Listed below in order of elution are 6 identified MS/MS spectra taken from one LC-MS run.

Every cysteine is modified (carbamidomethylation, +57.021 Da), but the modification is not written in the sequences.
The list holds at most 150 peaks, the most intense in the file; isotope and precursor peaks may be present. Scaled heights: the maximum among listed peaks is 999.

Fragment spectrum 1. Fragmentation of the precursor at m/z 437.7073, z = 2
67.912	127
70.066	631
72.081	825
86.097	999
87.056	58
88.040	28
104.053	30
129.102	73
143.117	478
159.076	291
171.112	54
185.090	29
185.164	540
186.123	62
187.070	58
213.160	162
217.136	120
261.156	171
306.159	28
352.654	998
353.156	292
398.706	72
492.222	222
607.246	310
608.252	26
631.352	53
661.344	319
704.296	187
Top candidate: GLPDGEMR
Confidence: almost certain
Protein match: Uncharacterized protein (PP_3699, Q88GM2)
Location: 160-167
Taxon: Pseudomonas putida
Precursor neutral mass: 873.400 Da
Peak assignments:
86.097,imm(L/I)
352.654,y6^2
70.066,imm(P)
143.117,a2
607.246,y5
353.156,y6^2 M+1
159.076,internal GE-28
492.222,y4
704.296,y6
187.070,internal GE
171.112,b2
104.053,imm(M)
306.159,y2
88.040,imm(D)
608.252,y5 M+1

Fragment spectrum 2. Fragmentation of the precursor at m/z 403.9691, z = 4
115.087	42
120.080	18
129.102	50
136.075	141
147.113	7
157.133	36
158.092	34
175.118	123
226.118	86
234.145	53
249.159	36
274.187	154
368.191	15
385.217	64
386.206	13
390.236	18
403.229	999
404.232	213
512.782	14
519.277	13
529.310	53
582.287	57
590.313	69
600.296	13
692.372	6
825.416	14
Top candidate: EKVDGAPQVVAEGVSK
Confidence: highly likely
Protein match: Large ribosomal subunit protein bL12 (rplL, P0A157)
Location: 86-101
Taxon: Pseudomonas putida
Precursor neutral mass: 1611.847 Da
Peak assignments:
226.118,internal GAP
590.313,y6
582.287,b6-18
234.145,y2
129.102,y1-18
390.236,y4
825.416,b8
600.296,b6
519.277,y5
147.113,y1

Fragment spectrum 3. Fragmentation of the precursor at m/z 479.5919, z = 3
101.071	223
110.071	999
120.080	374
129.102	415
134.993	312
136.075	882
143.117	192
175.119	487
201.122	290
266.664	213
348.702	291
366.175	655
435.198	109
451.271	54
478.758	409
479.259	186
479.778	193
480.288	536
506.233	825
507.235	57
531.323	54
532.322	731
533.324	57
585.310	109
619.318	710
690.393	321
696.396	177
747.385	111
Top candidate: RYDALQASPLFR
Confidence: almost certain
Protein match: Probable malate:quinone oxidoreductase 2 (mqo2, Q88NF9)
Location: 135-146
Taxon: Pseudomonas putida
Precursor neutral mass: 1435.754 Da
Peak assignments:
136.075,imm(Y)
506.233,b4
532.322,y4
619.318,b5
175.119,y1
120.080,imm(F)
690.393,y6
101.071,imm(Q)
266.664,y4^2
747.385,b6
435.198,b3
533.324,y4 M+1
507.235,b4 M+1

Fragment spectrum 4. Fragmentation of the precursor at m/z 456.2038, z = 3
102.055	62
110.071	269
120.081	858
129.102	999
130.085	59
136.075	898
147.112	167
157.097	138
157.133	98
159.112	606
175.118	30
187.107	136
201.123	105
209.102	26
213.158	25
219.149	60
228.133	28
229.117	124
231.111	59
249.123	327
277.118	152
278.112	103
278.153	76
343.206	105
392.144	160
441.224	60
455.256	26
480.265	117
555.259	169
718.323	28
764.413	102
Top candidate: SVFEDAYNYMK
Confidence: almost certain
Protein match: site-specific DNA-methyltransferase (adenine-specific) (hsdM, Q88DS8)
Location: 107-117
Taxon: Pseudomonas putida
Precursor neutral mass: 1365.590 Da
Peak assignments:
129.102,y1-18
136.075,imm(Y)
120.081,imm(F)
159.112,a2
249.123,internal FE-28
555.259,y4
147.112,y1
392.144,internal FED
277.118,internal FE
187.107,b2
278.112,internal YN
278.153,y2
102.055,imm(E)
130.085,y1-17
718.323,y5

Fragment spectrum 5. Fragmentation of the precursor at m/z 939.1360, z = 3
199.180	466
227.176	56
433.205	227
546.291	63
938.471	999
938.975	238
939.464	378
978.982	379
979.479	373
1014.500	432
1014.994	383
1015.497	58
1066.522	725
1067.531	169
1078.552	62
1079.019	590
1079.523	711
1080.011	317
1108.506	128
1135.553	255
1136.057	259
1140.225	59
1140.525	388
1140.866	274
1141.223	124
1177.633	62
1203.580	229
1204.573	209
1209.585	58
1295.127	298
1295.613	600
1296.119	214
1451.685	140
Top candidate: IIGDFIEAGATYITFHPEATQHIDR
Confidence: highly likely
Protein match: Ribulose-phosphate 3-epimerase (rpe, Q88QS3)
Location: 77-101
Taxon: Pseudomonas putida
Precursor neutral mass: 2814.386 Da
Peak assignments:
1066.522,y9
1079.523,y19^2 M+1
1079.019,y19^2
199.180,a2
1014.500,y18^2
1014.994,y18^2 M+1
978.982,y17^2
979.479,y17^2 M+1
1295.127,y23^2
1136.057,y20^2 M+1
1135.553,y20^2
1203.580,y10
433.205,internal IGDF
1067.531,y9 M+1
1451.685,y12
546.291,b5
1015.497,y18^2 M+2
227.176,b2

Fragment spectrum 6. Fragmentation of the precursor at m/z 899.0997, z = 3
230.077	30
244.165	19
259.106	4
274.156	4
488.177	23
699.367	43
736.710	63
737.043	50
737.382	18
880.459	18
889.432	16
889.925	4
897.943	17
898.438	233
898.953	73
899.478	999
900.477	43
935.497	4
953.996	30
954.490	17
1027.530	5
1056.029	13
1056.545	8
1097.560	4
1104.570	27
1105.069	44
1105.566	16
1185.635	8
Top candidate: (-17.03)-QFGGDPGFFNEAFIHLHVPEGATPK
Confidence: highly likely
Protein match: Lon protease (lon-I, Q88MX5)
Location: 685-709
Taxon: Pseudomonas putida
Precursor neutral mass: 2694.277 Da
Peak assignments:
1105.069,y20^2 M+1
699.367,y7
953.996,y17^2
230.077,internal GGD
1104.570,y20^2
488.177,b5
244.165,y2
880.459,y16^2
954.490,y17^2 M+1
1105.566,y20^2 M+2
1056.029,y19^2
1185.635,y11
1027.530,y18^2
259.106,b2
935.497,y9

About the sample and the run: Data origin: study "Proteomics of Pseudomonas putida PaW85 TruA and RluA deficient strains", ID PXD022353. The sample was taken from Pseudomonas putida KT2440. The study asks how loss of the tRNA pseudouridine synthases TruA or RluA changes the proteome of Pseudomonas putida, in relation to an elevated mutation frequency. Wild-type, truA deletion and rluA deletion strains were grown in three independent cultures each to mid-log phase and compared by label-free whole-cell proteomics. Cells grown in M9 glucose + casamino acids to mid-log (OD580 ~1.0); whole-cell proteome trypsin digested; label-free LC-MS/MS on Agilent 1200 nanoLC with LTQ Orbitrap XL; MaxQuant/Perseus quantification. Sample conditions: strain: PaW85 (KT2440 isogenic); material: whole cells; genotype: rluA deletion; medium: M9 glucose + casamino acids; time: mid-log phase. The protein sample was treated with trypsin for digestion. MS instrument: LTQ Orbitrap XL.